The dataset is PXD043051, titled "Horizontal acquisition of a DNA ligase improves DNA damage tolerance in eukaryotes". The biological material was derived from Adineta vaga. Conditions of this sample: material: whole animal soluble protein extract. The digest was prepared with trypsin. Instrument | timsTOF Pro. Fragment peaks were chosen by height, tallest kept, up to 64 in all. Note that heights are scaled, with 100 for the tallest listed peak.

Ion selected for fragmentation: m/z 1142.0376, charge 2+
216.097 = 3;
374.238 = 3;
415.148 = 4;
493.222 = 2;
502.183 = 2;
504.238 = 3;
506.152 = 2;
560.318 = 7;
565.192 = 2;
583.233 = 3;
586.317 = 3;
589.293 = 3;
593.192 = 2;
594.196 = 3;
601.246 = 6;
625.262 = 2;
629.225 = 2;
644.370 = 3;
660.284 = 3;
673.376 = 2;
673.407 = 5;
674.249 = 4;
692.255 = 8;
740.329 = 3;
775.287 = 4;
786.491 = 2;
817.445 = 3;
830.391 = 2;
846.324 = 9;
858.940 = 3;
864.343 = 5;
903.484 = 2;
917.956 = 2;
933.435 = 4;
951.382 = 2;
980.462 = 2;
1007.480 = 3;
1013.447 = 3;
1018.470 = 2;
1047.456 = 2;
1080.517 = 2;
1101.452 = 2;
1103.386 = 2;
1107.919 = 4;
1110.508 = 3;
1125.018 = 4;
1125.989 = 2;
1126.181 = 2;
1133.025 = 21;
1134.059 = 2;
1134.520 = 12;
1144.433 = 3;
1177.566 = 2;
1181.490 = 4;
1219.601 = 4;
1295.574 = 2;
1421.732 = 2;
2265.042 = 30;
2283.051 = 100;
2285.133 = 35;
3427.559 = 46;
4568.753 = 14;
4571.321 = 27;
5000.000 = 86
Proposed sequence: SDTEC(cam)VTASLDGTC(cam)IIWNLK, 90%
Theoretical neutral mass: 2282.0559 Da | Error: +2.1 ppm | Intensity explained: 15% | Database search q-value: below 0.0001 | Observed mass: 2282.061 Da | Order taken from the database: S1-C5, T7-A8, D11-C14, N18-K20
Explained peaks: {"374.238": "y3+", "415.148": "b4-H2O+", "560.318": "y4+", "565.192": "a5+", "593.192": "b5+", "673.407": "y5+", "674.249": "b6-H2O+", "692.255": "b6+", "775.287": "b7-H2O+", "786.491": "y6+", "846.324": "b8-H2O+", "864.343": "b8+", "951.382": "b9+", "1133.025": "parent-H2O++", "1219.601": "y10+"}